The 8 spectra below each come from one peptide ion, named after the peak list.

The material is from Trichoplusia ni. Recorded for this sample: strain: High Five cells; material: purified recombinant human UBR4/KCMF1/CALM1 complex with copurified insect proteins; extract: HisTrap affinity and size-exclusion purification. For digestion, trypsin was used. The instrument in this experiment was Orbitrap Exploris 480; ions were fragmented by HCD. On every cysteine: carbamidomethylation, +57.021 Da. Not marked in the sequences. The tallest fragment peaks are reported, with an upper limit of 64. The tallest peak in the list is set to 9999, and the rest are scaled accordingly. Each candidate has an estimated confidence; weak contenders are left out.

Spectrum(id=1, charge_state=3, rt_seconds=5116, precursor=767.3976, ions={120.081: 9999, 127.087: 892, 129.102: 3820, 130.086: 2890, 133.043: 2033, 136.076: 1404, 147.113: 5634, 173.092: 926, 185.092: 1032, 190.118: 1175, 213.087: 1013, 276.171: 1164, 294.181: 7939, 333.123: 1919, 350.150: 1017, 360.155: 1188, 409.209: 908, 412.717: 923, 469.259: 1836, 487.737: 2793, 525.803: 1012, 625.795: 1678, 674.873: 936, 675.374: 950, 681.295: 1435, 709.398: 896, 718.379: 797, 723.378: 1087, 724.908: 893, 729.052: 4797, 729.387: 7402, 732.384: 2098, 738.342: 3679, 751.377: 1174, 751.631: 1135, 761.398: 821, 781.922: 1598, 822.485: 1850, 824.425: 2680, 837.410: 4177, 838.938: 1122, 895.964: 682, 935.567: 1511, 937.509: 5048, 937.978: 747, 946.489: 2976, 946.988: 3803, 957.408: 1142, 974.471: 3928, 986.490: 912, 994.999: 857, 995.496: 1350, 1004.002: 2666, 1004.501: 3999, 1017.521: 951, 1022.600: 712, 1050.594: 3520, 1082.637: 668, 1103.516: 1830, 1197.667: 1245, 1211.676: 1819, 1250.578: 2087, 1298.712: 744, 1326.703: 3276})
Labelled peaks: 147.113 (y1 +K), 294.181 (y2 +F), 409.209 (y3 +D), 738.342 (y6 +NNT), 837.410 (y7 +V), 974.471 (y8 +H), 487.737 (y8^2), 1103.516 (y9 +E), 1250.578 (y10 +F), 625.795 (y10^2), 729.052 (y19^3), 213.087 (b2 +DP), 824.425 (b8), 412.717 (b8^2), 937.509 (b9 +L), 469.259 (b9^2), 1050.594 (b10 +I), 525.803 (b10^2), 1197.667 (b11 +F), 1326.703 (b12 +E), 732.384 (b13^2 +H), 781.922 (b14^2 +V), 838.938 (b15^2 +N), 895.964 (b16^2 +N), 946.489 (b17^2 +T), 1004.002 (b18^2 +D), 129.102 (y1-18), 130.086 (y1-17), 276.171 (y2-18), 986.490 (y17-17^2), 723.378 (b13-18^2), 937.978 (b17-17^2), 995.496 (b18-17^2), 185.092 (a2), 1022.600 (a10), 1298.712 (a12), 761.398 (prec-18^3), 120.081 (immonium F), 729.387 (y19^3 M+1), 946.988 (b17^2 M+1), 1004.501 (b18^2 M+1)
Likeliest peptide: DPVSRTPALIFEHVNNTDFK 0.99

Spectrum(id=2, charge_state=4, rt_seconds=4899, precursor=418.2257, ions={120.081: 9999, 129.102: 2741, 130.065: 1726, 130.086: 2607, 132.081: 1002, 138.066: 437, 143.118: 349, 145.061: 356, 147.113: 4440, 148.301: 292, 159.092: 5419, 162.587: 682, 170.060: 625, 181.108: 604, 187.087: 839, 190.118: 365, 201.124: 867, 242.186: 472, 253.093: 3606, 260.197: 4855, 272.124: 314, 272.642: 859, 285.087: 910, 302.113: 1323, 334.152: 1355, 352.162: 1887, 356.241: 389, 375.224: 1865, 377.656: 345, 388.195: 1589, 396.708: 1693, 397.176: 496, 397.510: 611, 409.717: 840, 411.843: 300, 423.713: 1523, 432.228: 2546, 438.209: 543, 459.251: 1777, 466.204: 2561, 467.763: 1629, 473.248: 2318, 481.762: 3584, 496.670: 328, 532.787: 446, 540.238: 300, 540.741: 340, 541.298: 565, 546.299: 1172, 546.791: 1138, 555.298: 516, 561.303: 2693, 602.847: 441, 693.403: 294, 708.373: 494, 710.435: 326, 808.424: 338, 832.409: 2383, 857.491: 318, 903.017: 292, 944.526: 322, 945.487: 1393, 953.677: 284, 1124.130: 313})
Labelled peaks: 147.113 (y1 +K), 260.197 (y2 +I), 375.224 (y3 +D), 561.303 (y4 +W), 708.373 (y5 +F), 546.299 (y9^2), 602.847 (y10^2 +L), 253.093 (b2 +HD), 352.162 (b3 +V), 466.204 (b4 +N), 396.708 (b7^2 +LGR), 432.228 (b8^2 +A), 481.762 (b9^2 +V), 555.298 (b10^2 +F), 129.102 (y1-18), 130.086 (y1-17), 242.186 (y2-18), 272.642 (y4-17^2), 334.152 (b3-18), 388.195 (b7-17^2), 423.713 (b8-17^2), 945.487 (b9-17), 473.248 (b9-17^2), 438.209 (a4), 302.113 (int. WD), 120.081 (immonium F), 159.092 (immonium W)
Likeliest peptide: HDVNLGRAVFWDIK 0.99

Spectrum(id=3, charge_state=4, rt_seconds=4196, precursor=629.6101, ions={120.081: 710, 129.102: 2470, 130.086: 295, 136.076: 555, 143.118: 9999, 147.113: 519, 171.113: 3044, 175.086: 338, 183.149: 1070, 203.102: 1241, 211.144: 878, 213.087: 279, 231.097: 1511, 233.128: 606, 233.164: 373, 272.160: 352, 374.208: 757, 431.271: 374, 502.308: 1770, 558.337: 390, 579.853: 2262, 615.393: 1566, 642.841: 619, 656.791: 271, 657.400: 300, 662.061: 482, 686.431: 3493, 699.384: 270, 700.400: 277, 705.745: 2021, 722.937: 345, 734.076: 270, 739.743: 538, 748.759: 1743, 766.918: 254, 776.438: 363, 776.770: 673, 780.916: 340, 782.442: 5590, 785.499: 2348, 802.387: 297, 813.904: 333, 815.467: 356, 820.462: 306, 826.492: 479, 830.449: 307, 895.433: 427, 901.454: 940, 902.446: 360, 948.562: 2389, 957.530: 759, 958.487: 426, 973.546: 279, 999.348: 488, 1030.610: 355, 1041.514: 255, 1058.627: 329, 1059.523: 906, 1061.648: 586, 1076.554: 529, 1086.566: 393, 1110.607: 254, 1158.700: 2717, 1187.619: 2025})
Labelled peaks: 147.113 (y1 +K), 431.271 (y3 +QR), 502.308 (y4 +A), 615.393 (y5 +L), 686.431 (y6 +A), 785.499 (y7 +V), 948.562 (y8 +Y), 1061.648 (y9 +L), 1158.700 (y10 +P), 579.853 (y10^2), 722.937 (y13^2 +GTK), 662.061 (y18^3), 705.745 (y19^3 +M), 748.759 (y20^3 +E), 782.442 (y21^3 +T), 815.467 (y22^3 +V), 171.113 (b2 +AV), 272.160 (b3 +T), 129.102 (y1-18), 130.086 (y1-17), 143.118 (a2), 183.149 (int. PL-28), 203.102 (int. TE-28), 211.144 (int. PL), 213.087 (int. TE-18), 231.097 (int. TE), 374.208 (int. PLY), 657.400 (int. PLYVAL), 136.076 (immonium Y)
Likeliest peptide: AVTEMNGRIVGTKPLYVALAQRK 0.99

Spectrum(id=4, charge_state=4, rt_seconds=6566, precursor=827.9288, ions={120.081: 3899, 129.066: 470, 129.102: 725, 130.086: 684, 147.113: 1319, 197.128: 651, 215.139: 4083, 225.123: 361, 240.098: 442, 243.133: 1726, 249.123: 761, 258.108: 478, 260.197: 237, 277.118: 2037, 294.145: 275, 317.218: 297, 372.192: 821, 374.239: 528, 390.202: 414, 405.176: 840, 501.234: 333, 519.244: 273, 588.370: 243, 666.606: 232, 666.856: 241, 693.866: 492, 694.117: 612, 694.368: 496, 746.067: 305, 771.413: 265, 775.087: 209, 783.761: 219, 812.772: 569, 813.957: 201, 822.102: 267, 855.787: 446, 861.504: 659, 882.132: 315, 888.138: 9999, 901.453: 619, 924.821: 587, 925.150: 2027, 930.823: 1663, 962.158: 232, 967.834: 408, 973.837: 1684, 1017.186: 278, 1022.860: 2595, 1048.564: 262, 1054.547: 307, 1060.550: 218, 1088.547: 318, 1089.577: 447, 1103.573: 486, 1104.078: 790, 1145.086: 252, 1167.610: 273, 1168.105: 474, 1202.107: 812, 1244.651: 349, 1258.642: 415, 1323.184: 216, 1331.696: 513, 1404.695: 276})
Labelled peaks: 147.113 (y1 +K), 260.197 (y2 +I), 317.218 (y3 +G), 374.239 (y4 +G), 588.370 (y6 +TL), 861.504 (y9 +SSV), 746.067 (y21^3), 783.761 (y22^3 +I), 812.772 (y23^3 +S), 855.787 (y24^3 +E), 1331.696 (y25^2 +P), 888.138 (y25^3), 930.823 (y26^3 +Q), 973.837 (y27^3 +E), 1022.860 (y28^3 +F), 1060.550 (y29^3 +I), 243.133 (b2 +EI), 390.202 (b3 +F), 519.244 (b4 +E), 129.102 (y1-18), 130.086 (y1-17), 1323.184 (y25-17^2), 225.123 (b2-18), 372.192 (b3-18), 501.234 (b4-18), 215.139 (a2), 1103.573 (prec^3), 240.098 (int. EQ-18), 249.123 (int. FE-28), 258.108 (int. EQ), 277.118 (int. FE), 405.176 (int. FEQ), 120.081 (immonium F)
Likeliest peptide: EIFEQPESIVNTMRGRLNFADSSVTLGGIK 0.99

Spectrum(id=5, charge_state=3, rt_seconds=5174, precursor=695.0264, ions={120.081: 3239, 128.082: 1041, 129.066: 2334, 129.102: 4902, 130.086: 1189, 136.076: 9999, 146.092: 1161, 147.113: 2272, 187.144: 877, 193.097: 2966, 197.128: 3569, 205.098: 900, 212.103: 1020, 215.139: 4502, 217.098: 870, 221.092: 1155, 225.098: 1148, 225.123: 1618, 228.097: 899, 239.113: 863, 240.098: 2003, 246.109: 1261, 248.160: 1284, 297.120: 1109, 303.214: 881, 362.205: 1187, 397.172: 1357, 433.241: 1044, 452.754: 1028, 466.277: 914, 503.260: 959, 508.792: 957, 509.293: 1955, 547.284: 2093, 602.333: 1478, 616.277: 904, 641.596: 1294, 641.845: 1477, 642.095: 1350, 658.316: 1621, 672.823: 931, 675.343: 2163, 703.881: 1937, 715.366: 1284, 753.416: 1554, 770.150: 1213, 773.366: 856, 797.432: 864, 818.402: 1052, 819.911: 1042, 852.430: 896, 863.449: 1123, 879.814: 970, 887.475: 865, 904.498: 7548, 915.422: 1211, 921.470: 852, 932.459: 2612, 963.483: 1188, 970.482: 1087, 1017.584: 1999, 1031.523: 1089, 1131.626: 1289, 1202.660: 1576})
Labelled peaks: 147.113 (y1 +K), 303.214 (y2 +R), 466.277 (y3 +Y), 904.498 (y7), 452.754 (y7^2), 1017.584 (y8 +L), 509.293 (y8^2), 1131.626 (y9 +N), 1202.660 (y10 +A), 703.881 (y12^2 +GF), 753.416 (y13^2 +V), 863.449 (y15^2 +GY), 129.102 (y1-18), 130.086 (y1-17), 887.475 (y7-17), 225.123 (b2-18), 397.172 (b4-18), 215.139 (a2), 193.097 (int. GY-28), 205.098 (int. GF), 212.103 (int. PN), 221.092 (int. GY), 120.081 (immonium F), 136.076 (immonium Y)
Likeliest peptide: ELDGYVGFANLPNQVYRK 0.99

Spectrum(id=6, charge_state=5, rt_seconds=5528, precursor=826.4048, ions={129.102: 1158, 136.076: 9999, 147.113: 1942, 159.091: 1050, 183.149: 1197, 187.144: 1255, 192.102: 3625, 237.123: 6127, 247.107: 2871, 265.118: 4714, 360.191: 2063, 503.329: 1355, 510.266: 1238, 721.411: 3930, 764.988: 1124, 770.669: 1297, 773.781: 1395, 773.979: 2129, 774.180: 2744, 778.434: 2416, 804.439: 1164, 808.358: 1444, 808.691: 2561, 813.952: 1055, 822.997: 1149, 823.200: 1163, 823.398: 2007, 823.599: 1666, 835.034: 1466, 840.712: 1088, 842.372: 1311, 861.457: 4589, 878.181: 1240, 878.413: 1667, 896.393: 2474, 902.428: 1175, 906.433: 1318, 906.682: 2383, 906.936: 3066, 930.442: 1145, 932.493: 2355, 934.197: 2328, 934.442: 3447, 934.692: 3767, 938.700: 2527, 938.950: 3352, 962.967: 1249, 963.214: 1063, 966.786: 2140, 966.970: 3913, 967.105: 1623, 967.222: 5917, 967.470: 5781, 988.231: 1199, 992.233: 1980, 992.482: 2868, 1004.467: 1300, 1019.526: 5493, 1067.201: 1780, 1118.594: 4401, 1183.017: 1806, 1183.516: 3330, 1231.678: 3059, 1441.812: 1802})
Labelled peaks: 147.113 (y1 +K), 503.329 (y4 +RTV), 804.439 (y6 +WD), 861.457 (y7 +G), 932.493 (y8 +A), 1019.526 (y9 +S), 510.266 (y9^2), 1118.594 (y10 +V), 1231.678 (y11 +I), 1441.812 (y13 +PI), 721.411 (y13^2), 778.434 (y14^2 +N), 813.952 (y15^2 +A), 265.118 (b2 +YT), 1183.017 (b20^2), 896.393 (b23^3 +HAN), 129.102 (y1-18), 247.107 (b2-18), 360.191 (b3-18), 237.123 (a2), 822.997 (prec-17^5), 136.076 (immonium Y), 159.091 (immonium W), 823.200 (prec-17^5 M+1), 823.398 (prec-17^5 M+2), 823.599 (prec-17^5 M+3), 1183.516 (b20^2 M+1)
Likeliest peptide: YTIQDDGHSDWVSCVRFSPNHANPIIVSAGWDRTVK 0.90

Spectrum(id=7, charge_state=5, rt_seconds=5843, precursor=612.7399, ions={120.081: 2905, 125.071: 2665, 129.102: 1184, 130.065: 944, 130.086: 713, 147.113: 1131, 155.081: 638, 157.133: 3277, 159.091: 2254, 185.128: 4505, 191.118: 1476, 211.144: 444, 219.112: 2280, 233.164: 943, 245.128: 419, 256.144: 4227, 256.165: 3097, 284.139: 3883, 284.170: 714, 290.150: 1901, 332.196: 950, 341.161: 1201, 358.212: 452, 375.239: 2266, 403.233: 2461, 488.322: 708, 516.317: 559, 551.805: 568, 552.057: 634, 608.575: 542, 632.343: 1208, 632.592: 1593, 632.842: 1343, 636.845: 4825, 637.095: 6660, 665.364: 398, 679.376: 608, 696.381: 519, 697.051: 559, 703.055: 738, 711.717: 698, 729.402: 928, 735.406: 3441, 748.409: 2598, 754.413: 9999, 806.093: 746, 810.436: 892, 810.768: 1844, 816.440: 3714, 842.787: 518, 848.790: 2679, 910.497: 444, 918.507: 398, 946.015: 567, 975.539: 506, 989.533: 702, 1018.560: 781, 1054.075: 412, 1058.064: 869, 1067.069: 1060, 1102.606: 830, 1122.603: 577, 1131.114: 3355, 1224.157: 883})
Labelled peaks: 147.113 (y1 +K), 284.170 (y2 +H), 290.150 (y5^2 +HAS), 918.507 (y16^2), 1018.560 (y18^2 +SI), 679.376 (y18^3), 1054.075 (y19^2 +A), 703.055 (y19^3), 1102.606 (y20^2 +P), 735.406 (y20^3), 1131.114 (y21^2 +G), 754.413 (y21^3), 1224.157 (y22^2 +W), 816.440 (y22^3), 848.790 (y23^3 +P), 185.128 (b2 +LA), 256.165 (b3 +A), 403.233 (b4 +F), 516.317 (b5 +I), 129.102 (y1-18), 130.086 (y1-17), 1122.603 (y21-17^2), 157.133 (a2), 375.239 (a4), 488.322 (a5), 155.081 (int. GP), 191.118 (int. AF-28), 211.144 (int. IP), 219.112 (int. AF), 256.144 (int. PW-28), 284.139 (int. PW), 332.196 (int. AFI), 341.161 (int. PWG), 358.212 (int. FIP), 120.081 (immonium F), 159.091 (immonium W)
Likeliest peptide: LAAFIPWGPASIQVALSRRSPYVHASHK 0.90

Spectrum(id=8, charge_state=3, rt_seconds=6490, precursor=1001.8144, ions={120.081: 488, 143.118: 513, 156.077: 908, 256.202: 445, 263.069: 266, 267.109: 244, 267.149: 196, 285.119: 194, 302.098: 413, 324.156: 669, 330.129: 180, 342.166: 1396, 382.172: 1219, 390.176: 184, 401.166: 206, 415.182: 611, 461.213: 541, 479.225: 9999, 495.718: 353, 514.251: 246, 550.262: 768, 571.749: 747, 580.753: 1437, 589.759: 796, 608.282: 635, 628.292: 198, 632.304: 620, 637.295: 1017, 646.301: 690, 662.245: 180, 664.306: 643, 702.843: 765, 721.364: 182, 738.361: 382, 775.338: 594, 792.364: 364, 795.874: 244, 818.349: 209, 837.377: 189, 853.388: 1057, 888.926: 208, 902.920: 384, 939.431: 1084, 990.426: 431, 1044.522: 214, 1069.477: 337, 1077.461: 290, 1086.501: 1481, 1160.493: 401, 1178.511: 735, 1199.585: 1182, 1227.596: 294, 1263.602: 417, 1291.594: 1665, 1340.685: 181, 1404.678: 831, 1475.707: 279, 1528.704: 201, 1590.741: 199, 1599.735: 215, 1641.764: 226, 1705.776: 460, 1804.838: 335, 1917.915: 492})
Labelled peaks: 156.077 (y1 +H), 285.119 (y2 +E), 382.172 (y3 +P), 479.225 (y4 +P), 550.262 (y5 +A), 664.306 (y6 +N), 792.364 (y7 +Q), 939.431 (y8 +F), 1086.501 (y9 +F), 1199.585 (y10 +I), 1528.704 (y13 +DDV), 1599.735 (y14 +A), 263.069 (b2 +M[+15.9949]D), 662.245 (b6), 818.349 (b7 +R), 990.426 (b9 +TA), 495.718 (b9^2), 1077.461 (b10 +S), 1178.511 (b11 +T), 589.759 (b11^2), 1291.594 (b12 +I), 646.301 (b12^2), 1404.678 (b13 +I), 702.843 (b13^2), 1475.707 (b14 +A), 738.361 (b14^2), 1590.741 (b15 +D), 795.874 (b15^2), 1705.776 (b16 +D), 853.388 (b16^2), 1804.838 (b17 +V), 902.920 (b17^2), 1917.915 (b18 +I), 267.109 (y2-18), 461.213 (y4-18), 775.338 (y7-17), 1069.477 (y9-17), 401.166 (b7-17^2), 1160.493 (b11-18), 580.753 (b11-18^2), 1227.596 (b12-64), 637.295 (b12-18^2), 1340.685 (b13-64), 1641.764 (b16-64), 1263.602 (a12), 302.098 (int. ADD), 324.156 (int. PPE), 330.129 (int. DDV), 390.176 (int. FQN), 415.182 (int. IADD), 120.081 (immonium F)
Likeliest peptide: M[+15.9949]DDGQVRTASTIIADDVIFFQNAPPEH 0.99